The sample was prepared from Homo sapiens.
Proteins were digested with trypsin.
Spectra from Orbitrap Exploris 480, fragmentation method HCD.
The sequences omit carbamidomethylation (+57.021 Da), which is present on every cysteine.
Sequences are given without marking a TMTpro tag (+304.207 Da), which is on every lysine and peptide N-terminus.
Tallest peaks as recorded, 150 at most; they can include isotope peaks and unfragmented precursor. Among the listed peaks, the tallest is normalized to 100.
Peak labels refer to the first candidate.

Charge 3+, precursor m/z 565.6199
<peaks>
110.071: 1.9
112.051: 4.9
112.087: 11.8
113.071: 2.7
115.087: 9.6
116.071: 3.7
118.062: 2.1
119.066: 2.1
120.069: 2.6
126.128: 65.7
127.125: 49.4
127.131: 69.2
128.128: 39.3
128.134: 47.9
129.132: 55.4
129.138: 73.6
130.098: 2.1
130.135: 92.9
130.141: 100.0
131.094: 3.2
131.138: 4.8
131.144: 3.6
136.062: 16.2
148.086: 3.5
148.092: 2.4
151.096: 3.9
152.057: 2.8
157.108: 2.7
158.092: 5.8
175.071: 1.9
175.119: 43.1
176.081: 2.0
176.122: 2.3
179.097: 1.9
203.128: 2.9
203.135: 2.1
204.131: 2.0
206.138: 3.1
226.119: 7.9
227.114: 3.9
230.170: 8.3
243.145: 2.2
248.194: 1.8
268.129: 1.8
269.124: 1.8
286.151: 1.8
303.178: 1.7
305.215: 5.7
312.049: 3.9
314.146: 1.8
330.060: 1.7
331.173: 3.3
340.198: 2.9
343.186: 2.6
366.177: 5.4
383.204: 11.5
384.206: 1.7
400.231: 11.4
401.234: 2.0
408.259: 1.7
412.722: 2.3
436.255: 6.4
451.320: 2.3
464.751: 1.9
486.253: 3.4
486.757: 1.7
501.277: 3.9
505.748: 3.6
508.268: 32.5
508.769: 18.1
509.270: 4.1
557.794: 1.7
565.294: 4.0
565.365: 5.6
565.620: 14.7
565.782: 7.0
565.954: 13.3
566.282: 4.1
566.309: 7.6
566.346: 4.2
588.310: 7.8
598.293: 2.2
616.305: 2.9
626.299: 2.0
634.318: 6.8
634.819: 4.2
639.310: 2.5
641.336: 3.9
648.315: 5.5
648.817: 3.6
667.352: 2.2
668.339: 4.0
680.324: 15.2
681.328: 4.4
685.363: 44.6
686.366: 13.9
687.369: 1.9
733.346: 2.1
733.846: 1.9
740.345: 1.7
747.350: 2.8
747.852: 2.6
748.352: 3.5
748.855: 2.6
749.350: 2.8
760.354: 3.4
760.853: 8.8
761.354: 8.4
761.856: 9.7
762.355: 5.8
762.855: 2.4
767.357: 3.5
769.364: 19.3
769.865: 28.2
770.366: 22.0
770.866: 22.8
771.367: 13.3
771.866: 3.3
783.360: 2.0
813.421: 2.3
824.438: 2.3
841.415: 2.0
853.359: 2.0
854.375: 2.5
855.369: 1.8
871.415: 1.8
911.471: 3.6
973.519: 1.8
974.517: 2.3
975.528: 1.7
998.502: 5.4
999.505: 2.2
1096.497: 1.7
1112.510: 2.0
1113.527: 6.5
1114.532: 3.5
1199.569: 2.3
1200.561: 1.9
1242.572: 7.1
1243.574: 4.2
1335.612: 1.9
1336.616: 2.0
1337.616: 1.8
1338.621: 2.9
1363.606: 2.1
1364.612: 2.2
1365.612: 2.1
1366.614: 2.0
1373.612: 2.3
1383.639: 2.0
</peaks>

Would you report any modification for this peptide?
Modifications to report: none.

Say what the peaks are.
y1 at 175.119, y2 at 303.178, y3 at 400.231, y4 at 501.277, y5 at 588.310, y6 at 685.363, y6²⁺ at 343.186, y8²⁺ at 464.751, y9²⁺ at 508.268, b1 at 436.255, b3 at 680.324, b4 at 767.357, b6²⁺ at 505.748, b9²⁺ at 648.315, y1-H2O at 157.108, y1-NH3 at 158.092, y2-NH3 at 286.151, y3-NH3 at 383.204, y6-H2O at 667.352, y6-NH3 at 668.339, y7-NH3 at 824.438, y7-NH3²⁺ at 412.722, y8-NH3 at 911.471, y9-NH3 at 998.502, y10-NH3 at 1113.527, y11-NH3 at 1242.572, b9-H2O²⁺ at 639.310, a1 at 408.259, precursor³⁺ at 565.620, internal SS at 175.071, internal PQ at 226.119, internal SSR at 331.173, immonium R-NH3 at 112.087, tag ion at 305.215, tag reporter at 126.128, tag reporter at 127.125, tag reporter at 127.131, tag reporter at 128.128, tag reporter at 128.134, tag reporter at 129.132, tag reporter at 129.138, tag reporter at 130.135, tag reporter at 130.141, tag reporter at 131.138, tag reporter at 131.144, y1 iso1 at 176.122, y3-NH3 iso1 at 384.206, y3 iso1 at 401.234, y9²⁺ iso1 at 508.769, y9²⁺ iso2 at 509.270, precursor³⁺ iso1 at 565.954, b9²⁺ iso1 at 648.817, b3 iso1 at 681.328, y6 iso1 at 686.366, y6 iso2 at 687.369, y9-NH3 iso1 at 999.505, y10-NH3 iso1 at 1114.532, y11-NH3 iso1 at 1243.574

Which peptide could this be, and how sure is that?
MEDSSRPSTPQR [99%]

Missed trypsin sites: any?
None present.

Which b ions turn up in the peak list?
b1, b3, b4, b6 and b9.

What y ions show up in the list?
y1, y2, y3, y4, y5, y6, y8 and y9.